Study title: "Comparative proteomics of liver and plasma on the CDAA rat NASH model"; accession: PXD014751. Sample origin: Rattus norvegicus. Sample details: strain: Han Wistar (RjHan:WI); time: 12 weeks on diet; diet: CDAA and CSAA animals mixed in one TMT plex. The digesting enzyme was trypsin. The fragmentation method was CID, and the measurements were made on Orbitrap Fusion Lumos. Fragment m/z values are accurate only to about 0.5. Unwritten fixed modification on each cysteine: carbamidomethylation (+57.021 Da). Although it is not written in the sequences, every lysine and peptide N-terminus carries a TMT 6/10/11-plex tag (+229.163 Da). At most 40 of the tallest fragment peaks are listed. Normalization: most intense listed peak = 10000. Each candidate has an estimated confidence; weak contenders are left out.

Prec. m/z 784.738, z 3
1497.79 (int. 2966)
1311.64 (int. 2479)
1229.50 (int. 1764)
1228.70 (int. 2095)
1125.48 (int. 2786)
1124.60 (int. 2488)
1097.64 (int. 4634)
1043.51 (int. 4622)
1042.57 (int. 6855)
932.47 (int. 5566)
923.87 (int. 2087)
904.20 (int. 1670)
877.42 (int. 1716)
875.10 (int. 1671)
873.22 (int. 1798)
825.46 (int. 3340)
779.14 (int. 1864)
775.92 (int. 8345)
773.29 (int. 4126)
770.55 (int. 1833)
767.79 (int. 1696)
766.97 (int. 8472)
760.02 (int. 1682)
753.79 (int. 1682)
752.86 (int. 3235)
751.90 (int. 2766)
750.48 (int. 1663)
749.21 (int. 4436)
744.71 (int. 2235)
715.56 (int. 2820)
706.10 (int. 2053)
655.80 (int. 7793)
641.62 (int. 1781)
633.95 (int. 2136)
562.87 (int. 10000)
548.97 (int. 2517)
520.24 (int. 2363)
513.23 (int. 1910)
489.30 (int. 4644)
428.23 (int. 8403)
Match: CRPPDAVVWPQNVDQVSR
Estimated confidence: very likely, 90%
Theoretical neutral mass: 2351.2007 Da | Matched intensity: 50% | Backbone bonds with an ion: 7 of 17 | Source protein: D-lactate dehydrogenase (cytochrome) (Ldhd, Q7TPJ4) | Location: 75-92 | Species: Rattus norvegicus | Measured neutral mass: 2351.192 Da | Residues the ladder does not order: C1-R2, P3-D5, A6-V8, P10-N12, Q15-R18
Annotated peaks: 428.23 [b5^2], 489.30 [y4], 562.87 [b8^2], 655.80 [b9^2], 749.21 [y13^2], 779.14 [p-H2O^3], 825.46 [b12^2], 875.10 [b13^2], 904.20 [y16^2], 932.47 [b14^2], 1042.57 [y9], 1043.51 [y9 13C], 1124.60 [b8], 1228.70 [y10], 1229.50 [y10 13C], 1497.79 [y13]